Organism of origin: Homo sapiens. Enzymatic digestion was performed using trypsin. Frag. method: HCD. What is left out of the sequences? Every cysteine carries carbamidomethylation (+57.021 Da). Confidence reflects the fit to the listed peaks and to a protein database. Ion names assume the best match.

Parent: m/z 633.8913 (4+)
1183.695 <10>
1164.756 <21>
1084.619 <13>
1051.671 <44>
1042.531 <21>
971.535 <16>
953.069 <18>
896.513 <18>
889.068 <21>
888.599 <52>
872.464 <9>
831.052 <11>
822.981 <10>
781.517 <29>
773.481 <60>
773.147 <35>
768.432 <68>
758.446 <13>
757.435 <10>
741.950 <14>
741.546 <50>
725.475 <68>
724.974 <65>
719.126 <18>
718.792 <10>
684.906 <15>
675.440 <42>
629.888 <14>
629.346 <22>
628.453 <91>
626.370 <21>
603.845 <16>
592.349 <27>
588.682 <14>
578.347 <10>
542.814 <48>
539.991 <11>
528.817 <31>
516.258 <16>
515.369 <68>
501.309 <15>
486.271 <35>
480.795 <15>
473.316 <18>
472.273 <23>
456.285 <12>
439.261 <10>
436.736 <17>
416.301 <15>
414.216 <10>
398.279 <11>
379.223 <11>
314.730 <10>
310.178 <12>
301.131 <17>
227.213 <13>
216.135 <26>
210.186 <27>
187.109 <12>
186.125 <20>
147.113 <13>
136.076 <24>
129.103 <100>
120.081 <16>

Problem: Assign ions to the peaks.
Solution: [(147.113, "y1"), (416.301, "y3"), (515.369, "y4"), (628.453, "y5"), (314.730, "y5++"), (888.599, "y7"), (1051.671, "y8"), (1164.756, "y9"), (675.440, "y11++"), (724.974, "y12++"), (781.517, "y13++"), (831.052, "y14++"), (718.792, "y18+++"), (773.147, "y19+++"), (216.135, "b2"), (516.258, "b4"), (629.346, "b5"), (757.435, "b6"), (379.223, "b6++"), (872.464, "b7"), (436.736, "b7++"), (971.535, "b8"), (486.271, "b8++"), (1084.619, "b9"), (542.814, "b9++"), (1183.695, "b10"), (592.349, "b10++"), (684.906, "b12++"), (822.981, "b14++"), (896.513, "b15++"), (129.103, "y1-H2O"), (186.125, "internal GK"), (301.131, "internal YH"), (398.279, "internal IVGK"), (414.216, "internal YHL"), (456.285, "internal LKDV"), (473.316, "internal FLLV"), (120.081, "imm F"), (136.076, "imm Y"), (719.126, "y18+++ M+1"), (725.475, "y12++ M+1"), (773.481, "y19+++ M+1")]

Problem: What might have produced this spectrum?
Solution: {"SKYHLKDVIVGKIYFLLVRIK": "secure, 99%"}

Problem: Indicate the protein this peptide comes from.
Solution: Vacuolar protein sorting-associated protein 26A (VPS26A, O75436), residues 183 to 203 (other genes whose proteins hold it: 1).

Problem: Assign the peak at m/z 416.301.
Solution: Identity of m/z 416.301: y3 - the last 3 residues (RIK), charge 1+.